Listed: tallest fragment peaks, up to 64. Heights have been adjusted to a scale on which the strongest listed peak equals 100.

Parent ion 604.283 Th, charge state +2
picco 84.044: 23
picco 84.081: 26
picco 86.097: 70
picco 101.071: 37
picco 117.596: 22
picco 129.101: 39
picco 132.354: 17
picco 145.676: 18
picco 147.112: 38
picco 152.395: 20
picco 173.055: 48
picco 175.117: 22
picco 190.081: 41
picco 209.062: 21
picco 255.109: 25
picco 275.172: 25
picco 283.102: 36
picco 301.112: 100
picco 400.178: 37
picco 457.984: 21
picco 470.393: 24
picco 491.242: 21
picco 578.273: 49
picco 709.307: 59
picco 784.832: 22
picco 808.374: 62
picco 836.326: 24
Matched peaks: 147.11: y1 +K | 275.17: y3 +GA | 491.24: y5 +SE | 578.27: y6 +S | 709.31: y7 +M | 808.37: y8 +V | 173.06: b2 +DG | 301.11: b3 +Q | 400.18: b4 +V | 129.10: y1-H2O | 283.10: b3-H2O | 84.04: immonium E-H2O | 84.08: immonium K-NH3 | 101.07: immonium Q
Peptide matches:
- DGQVVMSSEGAK 0.99
Mods: none
Calculated mass: 1206.5551 Da
Bonds covered: 8 of 11

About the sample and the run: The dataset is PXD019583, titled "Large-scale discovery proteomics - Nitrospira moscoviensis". Sample: Nitrospira moscoviensis. Sample conditions: run type: fraction series; strain: M-1; genome: NZ_CP011801.1; material: cells; medium: NOB mineral salts medium with nitrite; setting: membrane bioreactor, steady state; extract: soluble protein fraction, high pH reversed-phase fractionated; fraction: high pH fraction 1. Digestion was done with trypsin. Acquisition was done on Q Exactive.